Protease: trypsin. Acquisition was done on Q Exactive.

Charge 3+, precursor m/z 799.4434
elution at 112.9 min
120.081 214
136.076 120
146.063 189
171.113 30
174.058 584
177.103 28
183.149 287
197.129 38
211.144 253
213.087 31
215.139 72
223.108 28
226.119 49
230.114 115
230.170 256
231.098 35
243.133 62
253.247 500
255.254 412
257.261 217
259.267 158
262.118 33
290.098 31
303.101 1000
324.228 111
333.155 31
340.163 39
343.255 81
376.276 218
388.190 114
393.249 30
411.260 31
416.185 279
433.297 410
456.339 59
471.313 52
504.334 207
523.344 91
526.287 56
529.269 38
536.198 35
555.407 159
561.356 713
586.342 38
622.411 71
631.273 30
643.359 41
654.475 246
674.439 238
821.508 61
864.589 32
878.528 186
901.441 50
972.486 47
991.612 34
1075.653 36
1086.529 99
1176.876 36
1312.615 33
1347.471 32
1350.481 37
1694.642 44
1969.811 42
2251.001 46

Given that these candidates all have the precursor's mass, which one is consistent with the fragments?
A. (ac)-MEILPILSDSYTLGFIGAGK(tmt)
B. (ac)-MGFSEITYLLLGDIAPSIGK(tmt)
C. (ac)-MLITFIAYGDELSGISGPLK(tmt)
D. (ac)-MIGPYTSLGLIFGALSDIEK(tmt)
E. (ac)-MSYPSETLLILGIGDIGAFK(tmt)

(A)
b and y ions matched to peaks: 13 for A, 3 for B, 2 for C, 2 for D and 3 for E.

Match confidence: fairly high, 90%
Labelled peaks:
120.081 → imm. F
136.076 → imm. Y
146.063 → a1+
171.113 → int LG
174.058 → b1+
183.149 → int LP-CO
197.129 → int TL-H2O
211.144 → int LP
215.139 → int TL
230.170 → cleaved tag
243.133 → int EI
290.098 → int SDS
303.101 → b2+
324.228 → int ILP
376.276 → y1+
388.190 → a3+
411.260 → y6++
416.185 → b3+
433.297 → y2+
504.334 → y3+
526.287 → int PILSD
529.269 → b4+
561.356 → y4+
674.439 → y5+
821.508 → y6+
878.528 → y7+
991.612 → y8+